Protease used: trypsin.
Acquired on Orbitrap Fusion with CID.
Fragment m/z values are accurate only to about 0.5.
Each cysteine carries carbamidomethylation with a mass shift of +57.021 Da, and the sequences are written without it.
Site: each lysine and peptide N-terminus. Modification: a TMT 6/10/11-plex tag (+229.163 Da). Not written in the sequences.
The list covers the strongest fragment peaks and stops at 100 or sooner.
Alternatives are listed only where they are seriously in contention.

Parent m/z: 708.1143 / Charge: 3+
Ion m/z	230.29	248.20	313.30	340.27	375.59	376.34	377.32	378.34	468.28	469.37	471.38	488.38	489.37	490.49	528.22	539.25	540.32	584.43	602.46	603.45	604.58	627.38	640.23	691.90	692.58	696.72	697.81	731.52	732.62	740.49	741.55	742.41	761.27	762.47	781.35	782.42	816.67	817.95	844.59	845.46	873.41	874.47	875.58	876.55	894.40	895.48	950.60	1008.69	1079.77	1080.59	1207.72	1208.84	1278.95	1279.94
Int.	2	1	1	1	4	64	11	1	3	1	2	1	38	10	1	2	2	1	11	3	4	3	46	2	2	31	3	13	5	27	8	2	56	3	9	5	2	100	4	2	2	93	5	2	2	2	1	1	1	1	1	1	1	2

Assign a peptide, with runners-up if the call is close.
LANVIPLEQAIELLK (confidence 99%)

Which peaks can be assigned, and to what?
y1 376.34, y1 isotope 377.32, y2-H2O 471.38, y2 489.37, y2 isotope 490.49, y3 602.46, y3 isotope 603.45, b9(2+) 604.58, b4 627.38, b10(2+) 640.23, y10(2+) 691.90, b11(2+) 696.72, y4 731.52, y4 isotope 732.62, b5 740.49, b5 isotope 741.55, b12(2+) 761.27, b13(2+) 817.95, y5 844.59, y5 isotope 845.46, b14(2+) 874.47, b7 950.60, b9 1207.72

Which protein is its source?
pyruvate dehydrogenase (NADP(+)) (B0F472), residues 568 to 582; the same sequence is also encoded elsewhere (other genes: 1).

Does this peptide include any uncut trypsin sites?
Count: 0.

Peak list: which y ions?
y1, y2, y3, y4, y5 and y10.